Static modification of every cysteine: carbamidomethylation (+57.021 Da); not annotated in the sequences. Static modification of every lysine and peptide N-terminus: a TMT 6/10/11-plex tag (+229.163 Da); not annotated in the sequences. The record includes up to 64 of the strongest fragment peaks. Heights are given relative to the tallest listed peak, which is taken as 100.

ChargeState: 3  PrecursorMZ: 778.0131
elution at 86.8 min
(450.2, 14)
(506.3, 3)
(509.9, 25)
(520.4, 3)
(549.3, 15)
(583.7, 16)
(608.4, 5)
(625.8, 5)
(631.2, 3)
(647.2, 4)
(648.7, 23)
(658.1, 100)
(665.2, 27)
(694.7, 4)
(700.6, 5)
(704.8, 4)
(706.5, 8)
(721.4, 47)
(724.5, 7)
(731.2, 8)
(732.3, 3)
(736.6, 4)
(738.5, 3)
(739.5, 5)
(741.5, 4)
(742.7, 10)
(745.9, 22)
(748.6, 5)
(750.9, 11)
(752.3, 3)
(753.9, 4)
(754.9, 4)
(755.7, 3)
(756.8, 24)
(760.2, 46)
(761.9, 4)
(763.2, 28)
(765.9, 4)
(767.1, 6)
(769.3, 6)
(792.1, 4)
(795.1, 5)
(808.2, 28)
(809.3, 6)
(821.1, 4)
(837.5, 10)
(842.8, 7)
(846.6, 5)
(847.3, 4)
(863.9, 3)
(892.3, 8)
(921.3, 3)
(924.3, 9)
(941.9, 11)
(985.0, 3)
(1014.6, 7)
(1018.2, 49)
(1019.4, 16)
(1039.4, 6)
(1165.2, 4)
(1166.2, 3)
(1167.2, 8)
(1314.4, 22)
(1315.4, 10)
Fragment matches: 450.2 -> y3, 549.3 -> y4, 808.2 -> y6, 921.3 -> y7, 1018.2 -> y8, 509.9 -> y8(2+), 583.7 -> y9(2+), 647.2 -> y10(2+), 704.8 -> y11(2+), 769.3 -> y12(2+), 506.3 -> b2, 795.1 -> b4, 924.3 -> b5, 1039.4 -> b6, 1167.2 -> b7, 1314.4 -> b8, 658.1 -> b8(2+), 706.5 -> b9(2+), 763.2 -> b10(2+), 842.8 -> b11(2+), 892.3 -> b12(2+), 941.9 -> b13(2+), 631.2 -> y5-17, 760.2 -> y12-18(2+), 648.7 -> b8-18(2+), 809.3 -> y6 13C, 1019.4 -> y8 13C, 1315.4 -> b8 13C
Candidates, best first:
1. LYCEEDQM[Oxidation]PICVVCDR | 0.99
Modified residues: oxidation on M8; Mass error: -1.4 ppm; Share of listed intensity explained: 63%; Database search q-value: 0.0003; From protein: Zinc finger protein RFP (TRIM27, P14373); Protein positions: 105-120; Protein's organism: Homo sapiens

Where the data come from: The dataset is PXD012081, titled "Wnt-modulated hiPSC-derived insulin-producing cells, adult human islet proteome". The sample was sourced from Homo sapiens. Sample details: run type: fraction series; material: hiPSC-derived pancreatic endocrine cells and adult pancreatic islets (mixed in TMT pool); extract: basic pH reversed-phase peptide fraction. The proteins had been digested by trypsin. Note that the data were acquired on Orbitrap Fusion with CID fragmentation. Expect fragment mass errors of up to 0.5 m/z.